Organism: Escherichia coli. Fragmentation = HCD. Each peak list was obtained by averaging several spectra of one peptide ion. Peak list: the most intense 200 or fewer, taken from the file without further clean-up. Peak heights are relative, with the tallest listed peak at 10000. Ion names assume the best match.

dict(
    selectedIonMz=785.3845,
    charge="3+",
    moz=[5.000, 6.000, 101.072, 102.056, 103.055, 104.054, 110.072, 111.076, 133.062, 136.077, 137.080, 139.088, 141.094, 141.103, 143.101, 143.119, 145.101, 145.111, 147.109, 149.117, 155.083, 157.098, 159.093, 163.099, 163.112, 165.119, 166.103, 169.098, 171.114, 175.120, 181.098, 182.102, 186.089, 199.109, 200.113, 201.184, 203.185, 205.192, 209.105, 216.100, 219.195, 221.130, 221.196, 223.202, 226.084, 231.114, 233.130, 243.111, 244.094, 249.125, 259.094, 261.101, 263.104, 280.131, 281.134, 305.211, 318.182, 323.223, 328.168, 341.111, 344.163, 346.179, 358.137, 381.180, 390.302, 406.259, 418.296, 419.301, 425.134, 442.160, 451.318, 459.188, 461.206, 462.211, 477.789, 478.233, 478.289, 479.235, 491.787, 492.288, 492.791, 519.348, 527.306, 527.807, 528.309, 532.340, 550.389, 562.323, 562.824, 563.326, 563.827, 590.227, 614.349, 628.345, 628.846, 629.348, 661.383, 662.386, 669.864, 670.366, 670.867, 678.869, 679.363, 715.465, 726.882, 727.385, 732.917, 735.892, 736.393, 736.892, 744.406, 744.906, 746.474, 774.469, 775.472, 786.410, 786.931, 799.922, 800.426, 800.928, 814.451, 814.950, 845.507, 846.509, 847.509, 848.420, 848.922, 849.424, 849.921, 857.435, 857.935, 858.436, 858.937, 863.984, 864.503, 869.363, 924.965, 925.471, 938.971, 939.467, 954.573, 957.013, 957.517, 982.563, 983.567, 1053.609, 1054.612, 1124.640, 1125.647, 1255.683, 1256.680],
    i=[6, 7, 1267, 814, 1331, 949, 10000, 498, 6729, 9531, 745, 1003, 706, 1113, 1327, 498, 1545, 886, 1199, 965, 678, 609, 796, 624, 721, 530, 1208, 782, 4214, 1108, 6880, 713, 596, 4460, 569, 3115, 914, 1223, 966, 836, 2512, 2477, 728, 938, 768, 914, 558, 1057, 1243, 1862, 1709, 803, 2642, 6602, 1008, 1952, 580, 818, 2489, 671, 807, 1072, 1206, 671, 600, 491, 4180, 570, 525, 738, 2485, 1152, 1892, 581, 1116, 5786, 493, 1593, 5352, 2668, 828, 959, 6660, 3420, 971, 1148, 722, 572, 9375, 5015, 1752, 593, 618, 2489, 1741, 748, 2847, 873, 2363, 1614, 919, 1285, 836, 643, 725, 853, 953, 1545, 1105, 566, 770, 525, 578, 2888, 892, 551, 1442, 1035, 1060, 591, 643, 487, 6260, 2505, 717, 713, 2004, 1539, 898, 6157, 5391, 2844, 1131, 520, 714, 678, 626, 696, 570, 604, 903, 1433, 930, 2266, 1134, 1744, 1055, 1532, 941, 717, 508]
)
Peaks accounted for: 101.07: imm(Q), 102.06: imm(E), 104.05: imm(M), 110.07: imm(H), 111.08: imm(H) isotope, 133.06: y1+, 136.08: imm(Y), 137.08: imm(Y) isotope, 171.11: int. PT-CO, 181.10: int. PT-H2O, 182.10: int. PT-H2O isotope, 199.11: int. PT, 200.11: int. PT isotope, 209.11: int. AH, 216.10: int. TN, 221.13: int. TF-CO, 226.08: int. NE-H2O, 231.11: int. TF-H2O, 243.11: int. NQ, 244.09: int. NE, 249.13: int. TF, 263.10: y2-NH3+, 280.13: y2+, 281.13: y2+ isotope, 305.21: tag ion, 328.17: int. PTF-H2O, 344.16: int. TNQ, 346.18: int. PTF, 358.14: int. NQD, 381.18: y3+, 390.30: a1+, 418.30: b1+, 419.30: b1+ isotope, 459.19: int. TNQD, 461.21: y4-NH3+, 462.21: y4-NH3+ isotope, 478.23: y4+, 479.24: y4+ isotope, 491.79: b6++, 492.29: b6++ isotope, 492.79: b6++ 2nd isotope, 527.31: b7++, 527.81: b7++ isotope, 528.31: b7++ 2nd isotope, 532.34: b2+, 562.82: b8++, 563.33: b8++ isotope, 563.83: b8++ 2nd isotope, 628.35: b9++, 628.85: b9++ isotope, 629.35: b9++ 2nd isotope, 661.38: b3+, 662.39: b3+ isotope, 669.86: b10-H2O++, 670.37: b10-H2O++ isotope, 670.87: b10-H2O++ 2nd isotope, 678.87: b10++, 679.36: b10++ isotope, 726.88: b11-H2O++, 727.39: b11-H2O++ isotope, 735.89: b11++, 736.39: b11++ isotope, 736.89: b11++ 2nd isotope, 746.47: a4+, 774.47: b4+, 775.47: b4+ isotope, 799.92: b12++, 800.43: b12++ isotope, 800.93: b12++ 2nd isotope, 845.51: b5+, 846.51: b5+ isotope, 847.51: b5+ 2nd isotope, 848.92: b13-NH3++, 849.42: b13-NH3++ isotope, 849.92: b13-NH3++ 2nd isotope, 857.44: b13++, 857.94: b13++ isotope, 858.44: b13++ 2nd isotope, 858.94: b13++ 3rd isotope, 938.97: b14++, 939.47: b14++ isotope, 954.57: a6+, 982.56: b6+, 983.57: b6+ isotope, 1053.61: b7+, 1054.61: b7+ isotope, 1124.64: b8+, 1125.65: b8+ isotope, 1255.68: b9+, 1256.68: b9+ isotope
Rank 1: [+304.2054]-INELAHAAMTNQDYPTFN
ID confidence: 0.99
Modifications: an iTRAQ 8-plex tag on the N-terminus
Elemental formula: C96[13C]7H156N27[15N]O33S
Calculated mass: 2353.1315 Da
Share of listed intensity explained: 78%
Source protein: Bacterial non-heme ferritin (ftnA, P0A998)
Residues: 101-118